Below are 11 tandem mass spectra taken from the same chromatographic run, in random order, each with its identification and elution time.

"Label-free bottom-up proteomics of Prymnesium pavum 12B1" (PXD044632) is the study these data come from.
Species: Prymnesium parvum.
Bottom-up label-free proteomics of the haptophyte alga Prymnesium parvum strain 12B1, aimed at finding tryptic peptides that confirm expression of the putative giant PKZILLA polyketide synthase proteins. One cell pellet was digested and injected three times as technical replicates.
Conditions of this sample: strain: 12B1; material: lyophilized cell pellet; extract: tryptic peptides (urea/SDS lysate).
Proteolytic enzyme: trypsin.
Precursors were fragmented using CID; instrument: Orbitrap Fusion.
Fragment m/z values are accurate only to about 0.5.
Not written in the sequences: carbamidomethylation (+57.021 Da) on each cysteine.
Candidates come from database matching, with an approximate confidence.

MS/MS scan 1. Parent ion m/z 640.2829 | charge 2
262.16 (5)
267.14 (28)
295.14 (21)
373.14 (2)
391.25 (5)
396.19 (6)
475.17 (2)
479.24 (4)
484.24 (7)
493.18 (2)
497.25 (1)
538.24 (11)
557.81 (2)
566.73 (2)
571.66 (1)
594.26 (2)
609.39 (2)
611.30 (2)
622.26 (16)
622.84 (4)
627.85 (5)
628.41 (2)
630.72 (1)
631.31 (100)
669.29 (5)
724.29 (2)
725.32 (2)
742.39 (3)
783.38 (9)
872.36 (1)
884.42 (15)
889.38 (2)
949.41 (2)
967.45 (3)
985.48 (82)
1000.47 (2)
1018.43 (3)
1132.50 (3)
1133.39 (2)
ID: FFTTNMFEDK (99%)
Peak labels: 631.31 -> p-H2O(2+) | 985.48 -> y8 | 267.14 -> a2 | 295.14 -> b2 | 884.42 -> y7 | 538.24 -> y4 | 783.38 -> y6 | 484.24 -> y8-H2O(2+) | 396.19 -> b3 | 669.29 -> y5 | 391.25 -> y3 | 262.16 -> y2 | 479.24 -> b4-H2O | 967.45 -> y8-H2O | 742.39 -> b6 | 1132.50 -> y9 | 1018.43 -> b8 | 725.32 -> b6-NH3 | 373.14 -> y3-H2O | 493.18 -> y8(2+) | 1000.47 -> b8-H2O | 611.30 -> b5 | 557.81 -> y9-H2O(2+) | 889.38 -> b7 | 594.26 -> b5-NH3 | 724.29 -> b6-H2O | 872.36 -> b7-NH3 | 497.25 -> b4
RT: 88.4 min

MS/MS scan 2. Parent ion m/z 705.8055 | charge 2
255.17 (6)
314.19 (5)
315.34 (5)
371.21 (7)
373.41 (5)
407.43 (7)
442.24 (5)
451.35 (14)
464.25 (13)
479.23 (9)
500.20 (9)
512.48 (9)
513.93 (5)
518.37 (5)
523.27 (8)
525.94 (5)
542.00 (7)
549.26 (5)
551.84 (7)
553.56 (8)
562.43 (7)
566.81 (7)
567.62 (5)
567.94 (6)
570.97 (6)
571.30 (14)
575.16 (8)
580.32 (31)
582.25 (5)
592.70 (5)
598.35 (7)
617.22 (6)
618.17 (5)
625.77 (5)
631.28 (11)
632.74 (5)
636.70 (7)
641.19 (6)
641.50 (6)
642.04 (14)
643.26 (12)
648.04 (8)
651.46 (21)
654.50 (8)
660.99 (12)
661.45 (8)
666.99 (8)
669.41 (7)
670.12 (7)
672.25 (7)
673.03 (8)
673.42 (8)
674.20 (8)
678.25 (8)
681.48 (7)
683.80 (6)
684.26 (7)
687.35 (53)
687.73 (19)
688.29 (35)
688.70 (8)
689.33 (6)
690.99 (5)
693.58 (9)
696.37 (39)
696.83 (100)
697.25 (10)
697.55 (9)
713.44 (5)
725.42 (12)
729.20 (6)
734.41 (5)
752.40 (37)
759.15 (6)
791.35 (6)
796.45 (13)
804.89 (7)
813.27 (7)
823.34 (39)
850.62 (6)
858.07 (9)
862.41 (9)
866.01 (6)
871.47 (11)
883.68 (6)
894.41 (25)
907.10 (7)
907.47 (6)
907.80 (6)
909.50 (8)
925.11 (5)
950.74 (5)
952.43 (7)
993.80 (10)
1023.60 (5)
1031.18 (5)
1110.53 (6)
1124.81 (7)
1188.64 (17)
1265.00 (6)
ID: QSGDEAATAEFER (99%)
Peak labels: 696.83 -> p-H2O(2+) | 823.34 -> y7 | 752.40 -> y6 | 580.32 -> y4 | 894.41 -> y8 | 651.46 -> y5 | 571.30 -> b6-NH3 | 451.35 -> y3 | 642.04 -> y12(2+) | 631.28 -> a7 | 512.48 -> y9(2+) | 500.20 -> b5-NH3 | 371.21 -> b4-NH3 | 255.17 -> b3-H2O | 1023.60 -> y9 | 734.41 -> y6-H2O
RT: 46.2 min

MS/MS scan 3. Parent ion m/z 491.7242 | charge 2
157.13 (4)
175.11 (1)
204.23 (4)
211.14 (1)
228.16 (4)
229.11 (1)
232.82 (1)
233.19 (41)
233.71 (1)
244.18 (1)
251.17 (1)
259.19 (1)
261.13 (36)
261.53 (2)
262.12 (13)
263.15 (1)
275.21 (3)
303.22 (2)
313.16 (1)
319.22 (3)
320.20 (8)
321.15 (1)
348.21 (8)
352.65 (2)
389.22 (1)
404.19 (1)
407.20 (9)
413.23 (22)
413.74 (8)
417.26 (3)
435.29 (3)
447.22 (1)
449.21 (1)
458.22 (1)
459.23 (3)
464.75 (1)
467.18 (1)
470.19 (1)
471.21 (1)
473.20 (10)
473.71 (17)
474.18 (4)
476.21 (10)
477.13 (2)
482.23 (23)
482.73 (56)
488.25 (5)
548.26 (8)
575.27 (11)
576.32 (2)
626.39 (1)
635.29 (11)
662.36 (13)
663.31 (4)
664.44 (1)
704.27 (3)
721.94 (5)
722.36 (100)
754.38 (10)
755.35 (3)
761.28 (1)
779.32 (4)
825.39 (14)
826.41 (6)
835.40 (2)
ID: FLSSGGDDGK (99%)
Peak labels: 722.36 -> y8 | 482.73 -> p-H2O(2+) | 233.19 -> a2 | 261.13 -> b2 | 635.29 -> y7 | 473.20 -> y5-H2O | 407.20 -> a4 | 320.20 -> a3 | 348.21 -> b3 | 548.26 -> y6 | 779.32 -> b8 | 204.23 -> y2 | 704.27 -> y8-H2O | 319.22 -> y3 | 435.29 -> b4
RT: 22.3 min

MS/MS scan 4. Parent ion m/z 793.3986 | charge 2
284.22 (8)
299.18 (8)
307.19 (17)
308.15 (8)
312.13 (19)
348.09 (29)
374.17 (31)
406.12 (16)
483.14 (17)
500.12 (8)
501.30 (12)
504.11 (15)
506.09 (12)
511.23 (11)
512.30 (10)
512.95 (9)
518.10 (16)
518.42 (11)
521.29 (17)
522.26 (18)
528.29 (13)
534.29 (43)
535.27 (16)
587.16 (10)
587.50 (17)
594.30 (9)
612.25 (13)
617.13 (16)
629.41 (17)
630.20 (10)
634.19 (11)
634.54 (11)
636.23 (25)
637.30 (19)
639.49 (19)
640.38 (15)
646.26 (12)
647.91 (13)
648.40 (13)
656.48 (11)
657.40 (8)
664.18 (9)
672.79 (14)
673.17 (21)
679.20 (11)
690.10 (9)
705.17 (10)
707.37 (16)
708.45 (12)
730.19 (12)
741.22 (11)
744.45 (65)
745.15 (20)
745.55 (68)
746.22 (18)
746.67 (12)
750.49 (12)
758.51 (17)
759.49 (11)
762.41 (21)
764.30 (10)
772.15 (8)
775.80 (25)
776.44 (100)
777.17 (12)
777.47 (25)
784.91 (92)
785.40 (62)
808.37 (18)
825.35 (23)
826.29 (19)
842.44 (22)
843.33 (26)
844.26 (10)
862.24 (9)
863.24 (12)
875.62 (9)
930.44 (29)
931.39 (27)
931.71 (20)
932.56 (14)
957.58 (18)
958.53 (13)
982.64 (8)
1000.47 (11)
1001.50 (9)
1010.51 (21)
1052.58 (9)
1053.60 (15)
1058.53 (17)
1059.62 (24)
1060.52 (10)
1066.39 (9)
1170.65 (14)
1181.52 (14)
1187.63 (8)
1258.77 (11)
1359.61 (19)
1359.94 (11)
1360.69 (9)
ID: QVTAQQGEPIGAVCK (99%)
Peak labels: 744.45 -> y7 | 534.29 -> y5 | 930.44 -> y9 | 825.35 -> b8-NH3 | 842.44 -> b8 | 312.13 -> b3-NH3 | 307.19 -> y2 | 629.41 -> y6-H2O or y12(2+) | 1058.53 -> y10 | 535.27 -> y5 M+1 | 406.12 -> y3 | 528.29 -> b5 | 656.48 -> b6 | 511.23 -> b5-NH3 | 1052.58 -> b10
RT: 44.4 min

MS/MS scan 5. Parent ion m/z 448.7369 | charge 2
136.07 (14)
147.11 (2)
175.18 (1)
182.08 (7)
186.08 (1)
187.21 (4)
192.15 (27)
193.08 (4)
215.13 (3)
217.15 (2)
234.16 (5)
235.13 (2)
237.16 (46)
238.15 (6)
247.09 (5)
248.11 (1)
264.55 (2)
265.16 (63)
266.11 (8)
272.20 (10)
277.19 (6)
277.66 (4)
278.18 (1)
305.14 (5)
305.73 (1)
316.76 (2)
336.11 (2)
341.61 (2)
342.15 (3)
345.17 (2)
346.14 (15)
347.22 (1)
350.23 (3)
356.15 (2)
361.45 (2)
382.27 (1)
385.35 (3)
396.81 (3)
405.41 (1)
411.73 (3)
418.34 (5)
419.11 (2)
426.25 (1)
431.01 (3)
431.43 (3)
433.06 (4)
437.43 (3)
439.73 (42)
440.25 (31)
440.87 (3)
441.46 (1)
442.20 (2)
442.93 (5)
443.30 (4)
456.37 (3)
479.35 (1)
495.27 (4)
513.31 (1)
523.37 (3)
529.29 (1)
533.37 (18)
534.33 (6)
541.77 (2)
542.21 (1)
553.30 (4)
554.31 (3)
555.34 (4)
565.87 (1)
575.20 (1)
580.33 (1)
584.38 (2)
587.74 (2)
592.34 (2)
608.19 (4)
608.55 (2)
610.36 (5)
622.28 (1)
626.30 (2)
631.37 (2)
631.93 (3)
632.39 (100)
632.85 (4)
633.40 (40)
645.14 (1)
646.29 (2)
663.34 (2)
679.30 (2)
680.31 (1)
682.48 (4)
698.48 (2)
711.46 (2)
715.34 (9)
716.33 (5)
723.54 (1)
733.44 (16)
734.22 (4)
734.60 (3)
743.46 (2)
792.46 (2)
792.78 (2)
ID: YTVDLASK (99%)
Peak labels: 632.39 -> y6 | 265.16 -> b2 | 237.16 -> a2 | 439.73 -> p-H2O(2+) | 533.37 -> y5 | 733.44 -> y7 | 346.14 -> b3-H2O | 715.34 -> y7-H2O | 534.33 -> y5 M+1 | 418.34 -> y4 | 247.09 -> b2-H2O | 305.14 -> y3 | 234.16 -> y2
RT: 44.8 min

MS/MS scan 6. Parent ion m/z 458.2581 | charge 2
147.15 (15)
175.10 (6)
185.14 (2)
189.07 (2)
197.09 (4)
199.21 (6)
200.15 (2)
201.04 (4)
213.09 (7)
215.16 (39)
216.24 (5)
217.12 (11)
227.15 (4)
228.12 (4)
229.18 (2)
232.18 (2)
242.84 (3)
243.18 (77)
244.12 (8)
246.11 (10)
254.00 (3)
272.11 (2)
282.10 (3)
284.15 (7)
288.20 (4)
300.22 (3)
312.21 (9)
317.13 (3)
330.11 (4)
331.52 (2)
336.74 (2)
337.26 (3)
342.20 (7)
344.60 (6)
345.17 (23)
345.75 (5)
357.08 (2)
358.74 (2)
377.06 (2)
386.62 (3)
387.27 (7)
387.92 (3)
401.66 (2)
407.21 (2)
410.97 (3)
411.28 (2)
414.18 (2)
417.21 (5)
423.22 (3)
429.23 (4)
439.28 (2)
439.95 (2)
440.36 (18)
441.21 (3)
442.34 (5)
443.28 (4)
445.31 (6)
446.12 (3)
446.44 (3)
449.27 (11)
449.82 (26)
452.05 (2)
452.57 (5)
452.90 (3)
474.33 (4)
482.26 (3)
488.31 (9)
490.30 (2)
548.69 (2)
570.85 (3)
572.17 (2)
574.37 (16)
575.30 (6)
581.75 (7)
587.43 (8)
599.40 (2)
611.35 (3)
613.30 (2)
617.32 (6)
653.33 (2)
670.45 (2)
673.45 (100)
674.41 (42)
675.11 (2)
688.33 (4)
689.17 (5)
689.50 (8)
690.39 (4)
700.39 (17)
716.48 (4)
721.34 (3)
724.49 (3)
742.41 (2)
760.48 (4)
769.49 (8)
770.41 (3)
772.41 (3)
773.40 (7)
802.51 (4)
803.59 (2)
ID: LEVEQAVK (99%)
Peak labels: 673.45 -> y6 | 243.18 -> b2 | 674.41 -> y6 M+1 | 215.16 -> a2 | 574.37 -> y5 | 147.15 -> y1 | 449.27 -> p-H2O(2+) | 246.11 -> y2 | 769.49 -> b7 | 342.20 -> b3 | 445.31 -> y4 | 575.30 -> y5 M+1 | 802.51 -> y7 | 770.41 -> b7 M+1 | 300.22 -> y3-NH3 | 803.59 -> y7 M+1
RT: 36.3 min

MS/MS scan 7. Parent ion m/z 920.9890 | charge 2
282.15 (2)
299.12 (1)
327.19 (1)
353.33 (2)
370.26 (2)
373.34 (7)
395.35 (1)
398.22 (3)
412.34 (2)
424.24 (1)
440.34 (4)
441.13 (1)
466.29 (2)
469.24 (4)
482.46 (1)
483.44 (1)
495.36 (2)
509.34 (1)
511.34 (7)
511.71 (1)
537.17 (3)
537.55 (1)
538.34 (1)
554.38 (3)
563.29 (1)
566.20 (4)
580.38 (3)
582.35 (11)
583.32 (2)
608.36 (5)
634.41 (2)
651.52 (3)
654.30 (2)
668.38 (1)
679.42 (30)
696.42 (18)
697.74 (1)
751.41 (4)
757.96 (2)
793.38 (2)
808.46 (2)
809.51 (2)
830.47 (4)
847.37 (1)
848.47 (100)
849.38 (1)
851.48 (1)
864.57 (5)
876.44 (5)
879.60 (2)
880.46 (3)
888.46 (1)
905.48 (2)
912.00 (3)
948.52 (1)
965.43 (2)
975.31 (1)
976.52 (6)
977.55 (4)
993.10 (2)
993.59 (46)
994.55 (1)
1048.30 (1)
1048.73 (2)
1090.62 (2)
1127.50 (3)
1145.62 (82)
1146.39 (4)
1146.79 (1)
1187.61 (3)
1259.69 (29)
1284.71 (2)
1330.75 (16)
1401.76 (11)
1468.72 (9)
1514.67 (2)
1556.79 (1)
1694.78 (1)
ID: LAAALAANPAEPPPPSPEK (99%)
Peak labels: 848.47 -> y8 | 1145.62 -> y11 | 993.59 -> b11 | 679.42 -> b8-NH3 | 1259.69 -> y12 | 696.42 -> b8 | 1330.75 -> y13 | 582.35 -> b7 | 1401.76 -> y14 | 1468.72 -> b16 | 511.34 -> b6 | 373.34 -> y3 | 976.52 -> b11-NH3 | 864.57 -> b10 | 830.47 -> y8-H2O | 440.34 -> b5 | 751.41 -> y7 | 912.00 -> p-H2O(2+) | 554.38 -> a7 | 1187.61 -> b13 | 583.32 -> b7 M+1 | 412.34 -> a5 | 757.96 -> y15(2+) | 654.30 -> y6 | 1090.62 -> b12 | 1284.71 -> b14 | 994.55 -> b11 M+1 | 849.38 -> y8 M+1
RT: 61.6 min

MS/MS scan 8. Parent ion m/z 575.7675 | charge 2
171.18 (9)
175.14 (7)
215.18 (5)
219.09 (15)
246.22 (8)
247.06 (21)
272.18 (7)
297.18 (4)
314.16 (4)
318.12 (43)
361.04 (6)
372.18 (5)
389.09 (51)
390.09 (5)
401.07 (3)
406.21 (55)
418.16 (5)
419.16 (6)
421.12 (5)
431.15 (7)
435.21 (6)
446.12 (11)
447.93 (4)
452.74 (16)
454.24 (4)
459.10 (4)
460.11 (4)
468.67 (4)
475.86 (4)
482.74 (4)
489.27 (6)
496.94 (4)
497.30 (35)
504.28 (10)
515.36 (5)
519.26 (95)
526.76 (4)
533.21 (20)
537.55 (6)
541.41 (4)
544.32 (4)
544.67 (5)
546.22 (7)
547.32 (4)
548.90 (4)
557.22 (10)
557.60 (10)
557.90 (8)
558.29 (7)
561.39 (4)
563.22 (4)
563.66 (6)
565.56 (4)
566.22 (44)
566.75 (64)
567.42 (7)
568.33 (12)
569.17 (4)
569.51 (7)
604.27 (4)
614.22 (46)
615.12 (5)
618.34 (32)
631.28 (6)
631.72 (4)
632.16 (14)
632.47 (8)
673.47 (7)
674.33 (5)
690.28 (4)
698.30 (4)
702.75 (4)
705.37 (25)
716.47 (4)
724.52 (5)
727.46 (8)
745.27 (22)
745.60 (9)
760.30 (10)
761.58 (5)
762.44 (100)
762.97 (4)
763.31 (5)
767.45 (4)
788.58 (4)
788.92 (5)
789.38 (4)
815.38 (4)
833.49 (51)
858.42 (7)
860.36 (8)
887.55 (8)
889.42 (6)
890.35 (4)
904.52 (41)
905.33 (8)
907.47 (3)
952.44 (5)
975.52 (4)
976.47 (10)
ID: DMAAGSVLCAR (99%)
Peak labels: 762.44 -> y7 | 519.26 -> y4 | 566.75 -> p-H2O(2+) | 406.21 -> y3 | 389.09 -> b4 | 833.49 -> y8 | 614.22 -> b7-H2O | 318.12 -> b3 | 904.52 -> y9 | 618.34 -> y5 | 705.37 -> y6 | 745.27 -> b8 | 247.06 -> b2 | 533.21 -> b6 | 452.74 -> y9(2+) | 219.09 -> a2 | 632.16 -> b7 | 446.12 -> b5 | 976.47 -> b10 | 246.22 -> y2 | 175.14 -> y1 | 615.12 -> b7-H2O M+1 | 390.09 -> b4 M+1 | 815.38 -> y8-H2O
RT: 59.5 min

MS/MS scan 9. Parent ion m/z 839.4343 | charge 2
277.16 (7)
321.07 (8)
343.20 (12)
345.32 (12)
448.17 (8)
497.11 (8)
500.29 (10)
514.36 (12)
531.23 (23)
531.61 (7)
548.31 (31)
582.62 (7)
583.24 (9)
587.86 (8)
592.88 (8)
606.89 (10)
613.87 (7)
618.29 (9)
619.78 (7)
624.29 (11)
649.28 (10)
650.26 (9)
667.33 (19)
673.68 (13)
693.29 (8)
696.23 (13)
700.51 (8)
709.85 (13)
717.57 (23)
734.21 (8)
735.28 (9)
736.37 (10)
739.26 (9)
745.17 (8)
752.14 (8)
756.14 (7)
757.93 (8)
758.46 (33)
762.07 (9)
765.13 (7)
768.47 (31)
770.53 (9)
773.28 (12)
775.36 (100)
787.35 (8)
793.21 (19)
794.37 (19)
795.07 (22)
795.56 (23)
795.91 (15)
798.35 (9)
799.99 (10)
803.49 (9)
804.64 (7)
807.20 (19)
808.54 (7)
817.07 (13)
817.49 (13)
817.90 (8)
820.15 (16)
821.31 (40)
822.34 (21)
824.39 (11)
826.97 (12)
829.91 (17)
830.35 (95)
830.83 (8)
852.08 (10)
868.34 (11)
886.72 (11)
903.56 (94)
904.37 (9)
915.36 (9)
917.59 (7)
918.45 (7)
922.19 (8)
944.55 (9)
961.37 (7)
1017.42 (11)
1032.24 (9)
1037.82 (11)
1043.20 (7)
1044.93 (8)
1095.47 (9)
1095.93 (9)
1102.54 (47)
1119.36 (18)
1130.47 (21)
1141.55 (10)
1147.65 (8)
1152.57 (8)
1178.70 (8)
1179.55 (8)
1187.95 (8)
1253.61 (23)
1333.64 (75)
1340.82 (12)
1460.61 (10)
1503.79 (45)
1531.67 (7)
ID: STRPGFEGGQIPLYR (99%)
Peak labels: 775.36 -> b7 | 830.35 -> p-H2O(2+) | 903.56 -> y8 | 1333.64 -> y12 | 1102.54 -> a11 | 1503.79 -> b14 | 548.31 -> y4 | 1130.47 -> b11 | 667.33 -> y12(2+) | 1340.82 -> b13 | 345.32 -> b3 | 1017.42 -> b10 | 618.29 -> a6 | 904.37 -> y8 M+1
RT: 69.1 min

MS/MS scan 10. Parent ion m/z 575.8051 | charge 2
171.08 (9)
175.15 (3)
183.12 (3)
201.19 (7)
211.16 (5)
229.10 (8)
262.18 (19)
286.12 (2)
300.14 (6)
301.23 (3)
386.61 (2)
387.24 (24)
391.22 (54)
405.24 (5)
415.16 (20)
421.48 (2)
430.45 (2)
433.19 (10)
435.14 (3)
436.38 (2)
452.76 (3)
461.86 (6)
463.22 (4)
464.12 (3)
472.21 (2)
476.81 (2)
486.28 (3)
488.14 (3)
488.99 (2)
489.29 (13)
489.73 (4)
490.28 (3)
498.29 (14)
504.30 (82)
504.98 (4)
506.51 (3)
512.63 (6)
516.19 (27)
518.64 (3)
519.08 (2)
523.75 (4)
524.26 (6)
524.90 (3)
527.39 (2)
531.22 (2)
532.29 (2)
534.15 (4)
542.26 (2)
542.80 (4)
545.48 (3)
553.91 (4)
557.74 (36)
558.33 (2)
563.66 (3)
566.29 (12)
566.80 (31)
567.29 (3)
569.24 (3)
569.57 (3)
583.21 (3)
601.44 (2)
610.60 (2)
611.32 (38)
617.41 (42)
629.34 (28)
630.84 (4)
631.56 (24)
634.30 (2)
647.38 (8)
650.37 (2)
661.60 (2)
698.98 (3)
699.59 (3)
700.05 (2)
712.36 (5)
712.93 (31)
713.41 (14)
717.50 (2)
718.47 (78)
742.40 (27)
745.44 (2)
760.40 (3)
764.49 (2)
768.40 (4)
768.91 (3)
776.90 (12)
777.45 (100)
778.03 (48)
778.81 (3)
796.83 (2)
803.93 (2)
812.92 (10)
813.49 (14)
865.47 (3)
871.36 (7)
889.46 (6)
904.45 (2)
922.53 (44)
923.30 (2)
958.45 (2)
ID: EVGFTIIESR (99%)
Peak labels: 504.30 -> y4 | 718.47 -> y6 | 391.22 -> y3 | 922.53 -> y8 | 617.41 -> y5 | 566.80 -> p-H2O(2+) | 629.34 -> b6-H2O | 742.40 -> b7-H2O | 516.19 -> b5-H2O | 415.16 -> b4-H2O | 262.18 -> y2 | 433.19 -> b4 | 229.10 -> b2 | 647.38 -> b6 | 201.19 -> a2 | 889.46 -> b8 | 211.16 -> b2-H2O | 405.24 -> a4 | 175.15 -> y1 | 760.40 -> b7 | 486.28 -> y4-H2O | 865.47 -> y7 | 958.45 -> b9-H2O
RT: 80.2 min

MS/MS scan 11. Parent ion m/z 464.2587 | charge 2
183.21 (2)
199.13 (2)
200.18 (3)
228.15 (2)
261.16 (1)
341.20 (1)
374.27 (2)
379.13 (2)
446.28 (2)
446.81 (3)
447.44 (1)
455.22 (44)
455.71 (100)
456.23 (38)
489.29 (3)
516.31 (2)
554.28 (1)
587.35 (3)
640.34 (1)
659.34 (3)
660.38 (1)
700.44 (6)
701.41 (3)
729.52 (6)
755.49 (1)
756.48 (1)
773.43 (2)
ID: QVLAHFGR (95%)
Peak labels: 455.71 -> p-H2O(2+) | 700.44 -> y6 | 701.41 -> y6 M+1 | 587.35 -> y5 | 200.18 -> a2 | 516.31 -> y4 | 228.15 -> b2
RT: 34.7 min